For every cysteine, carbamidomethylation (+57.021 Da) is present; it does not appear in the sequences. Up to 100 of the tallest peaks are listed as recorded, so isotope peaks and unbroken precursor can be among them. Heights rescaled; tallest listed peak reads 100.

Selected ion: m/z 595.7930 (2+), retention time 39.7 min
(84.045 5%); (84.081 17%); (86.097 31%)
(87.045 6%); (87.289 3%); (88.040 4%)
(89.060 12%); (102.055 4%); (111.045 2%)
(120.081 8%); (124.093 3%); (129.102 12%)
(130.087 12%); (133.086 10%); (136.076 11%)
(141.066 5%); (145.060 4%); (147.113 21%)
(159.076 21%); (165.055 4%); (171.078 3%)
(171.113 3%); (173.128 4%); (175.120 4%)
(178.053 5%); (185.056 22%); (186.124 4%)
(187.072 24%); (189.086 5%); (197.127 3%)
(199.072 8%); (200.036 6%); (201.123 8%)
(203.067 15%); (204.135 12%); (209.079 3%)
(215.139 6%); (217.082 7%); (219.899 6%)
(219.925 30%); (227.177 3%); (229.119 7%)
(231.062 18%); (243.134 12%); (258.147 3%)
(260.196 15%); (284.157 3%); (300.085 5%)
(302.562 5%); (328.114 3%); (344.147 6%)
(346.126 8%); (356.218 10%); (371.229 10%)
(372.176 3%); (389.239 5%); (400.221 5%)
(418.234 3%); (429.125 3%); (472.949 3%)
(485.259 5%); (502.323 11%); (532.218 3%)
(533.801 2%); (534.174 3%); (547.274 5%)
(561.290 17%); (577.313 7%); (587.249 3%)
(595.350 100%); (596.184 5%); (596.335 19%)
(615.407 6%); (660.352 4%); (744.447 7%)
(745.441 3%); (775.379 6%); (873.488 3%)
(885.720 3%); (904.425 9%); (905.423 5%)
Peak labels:
- 147.11: y1 +K
- 260.20: y2 +I
- 389.24: y3 +E
- 502.32: y4 +L
- 615.41: y5 +I
- 744.45: y6 +E
- 873.49: y7 +E
- 231.06: b2 +DD
- 129.10: y1-H2O
- 130.09: y1-NH3
- 371.23: y3-H2O
- 300.09: b3-H2O
- 429.13: b4-H2O
- 88.04: a1
- 203.07: a2
- 328.11: int. SEE-H2O
- 346.13: int. SEE
- 356.22: int. EIL
- 372.18: int. EEI
- 485.26: int. EEIL
- 84.05: E-H2O immonium
- 84.08: K-NH3 immonium
- 86.10: L/I immonium
- 102.06: E immonium
Top candidate: DDSEEILEIK, probability 99%
PTMs: none; Molecular formula: C50H83N11O22; Calculated mass: 1189.5714 Da; Error: +0.0 ppm; Explained intensity: 32%; Cleavages seen: 8 of 9; Protein match: E3 ubiquitin-protein ligase linker protein MMS1 (MMS1, Q06211); Location: 994-1003; Organism: Saccharomyces cerevisiae; Stretches of unproven order: none

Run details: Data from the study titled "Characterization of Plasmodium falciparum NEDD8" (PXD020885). Taxon: Saccharomyces cerevisiae. Anti-HA immunoprecipitation from yeast lysates; eluates run briefly into a 12% SDS-PAGE gel, single band excised, reduced, alkylated and trypsin digested in-gel, C18 ZipTip desalted; LC-MS/MS on a Q Exactive HF with HCD fragmentation. Conditions of this sample: strain: BY4741; material: anti-HA immunoprecipitate of cell lysate; genotype: rub1 deletion expressing HA-tagged yeast Rub1; treatment: anti-HA immunoprecipitation; medium: YPD; extract: in-gel tryptic digest. Proteolysis was carried out with trypsin. The fragmentation method was HCD, and the measurements were made on Q Exactive HF.